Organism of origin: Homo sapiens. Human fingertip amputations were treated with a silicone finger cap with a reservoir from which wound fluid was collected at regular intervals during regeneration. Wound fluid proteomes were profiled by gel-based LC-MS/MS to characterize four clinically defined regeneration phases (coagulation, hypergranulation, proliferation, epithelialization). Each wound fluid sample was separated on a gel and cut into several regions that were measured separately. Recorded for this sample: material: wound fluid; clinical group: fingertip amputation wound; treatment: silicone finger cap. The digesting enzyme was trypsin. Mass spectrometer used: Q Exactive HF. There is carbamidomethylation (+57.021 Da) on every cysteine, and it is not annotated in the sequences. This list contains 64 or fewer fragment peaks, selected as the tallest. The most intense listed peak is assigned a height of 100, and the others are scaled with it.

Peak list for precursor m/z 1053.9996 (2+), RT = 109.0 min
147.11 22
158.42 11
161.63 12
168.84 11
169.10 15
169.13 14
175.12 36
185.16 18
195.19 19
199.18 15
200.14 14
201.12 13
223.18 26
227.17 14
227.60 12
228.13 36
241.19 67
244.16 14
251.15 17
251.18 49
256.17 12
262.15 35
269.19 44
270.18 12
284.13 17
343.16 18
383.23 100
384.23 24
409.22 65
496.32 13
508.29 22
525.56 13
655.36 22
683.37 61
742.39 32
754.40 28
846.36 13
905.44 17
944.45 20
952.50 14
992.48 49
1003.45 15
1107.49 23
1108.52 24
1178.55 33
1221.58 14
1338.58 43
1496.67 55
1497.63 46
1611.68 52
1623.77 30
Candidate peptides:
* (+42.01)-LLNLDGTCADSYSFVFSR (prob. 0.85)
* anything else (prob. 0.15)
PTMs: acetylation on the N-terminus
Chemical formula: C93H139N23O31S
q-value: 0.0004
From protein: Retinol-binding protein 4 (RBP4, P02753)
Residues: 140-157
Species: Homo sapiens
Neutral mass: 2105.985 Da
Stretches of unproven order: L1-L2, G6-T7
Fragment annotation:
- 175.12: y1+
- 200.14: internal LN-CO
- 228.13: internal LN
- 241.19: a2+
- 251.18: b2-H2O+
- 262.15: y2+
- 269.19: b2+
- 343.16: internal NLD
- 383.23: b3+
- 409.22: y3+
- 496.32: b4+
- 508.29: y4+
- 655.36: y5+
- 742.39: y6+
- 905.44: y7+
- 992.48: y8+
- 1107.49: y9+
- 1178.55: y10+
- 1338.58: y11+
- 1496.67: y13+
- 1611.68: y14+